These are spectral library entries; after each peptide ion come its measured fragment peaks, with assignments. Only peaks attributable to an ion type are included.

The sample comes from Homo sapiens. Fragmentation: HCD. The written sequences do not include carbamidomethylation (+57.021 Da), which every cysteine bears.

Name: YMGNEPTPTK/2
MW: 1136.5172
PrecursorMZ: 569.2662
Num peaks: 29
104.05 94 imm(M)
129.10 130 y1-H2O
130.09 53 y1-NH3
136.08 878 imm(Y)
147.11 104 y1
171.11 34 internal-PT-CO
172.07 44 internal-GN
199.11 61 internal-PT
244.09 40 internal-NE
248.16 46 y2
267.12 887 a2
295.11 112 b2
301.11 54 internal-GNE
303.11 18 internal-MGN
327.20 49 y3-H2O
345.21 540 y3
352.13 41 b3
432.15 20 internal-MGNE
446.26 45 y4
525.30 144 y5-H2O
543.31 350 y5
595.21 20 b5
654.35 86 y6-H2O
672.36 64 y6
786.40 58 y7
825.40 60 y8-H2O
826.40 64 y8-NH3
843.42 999 y8
974.46 265 y9
Probability correct: 0.99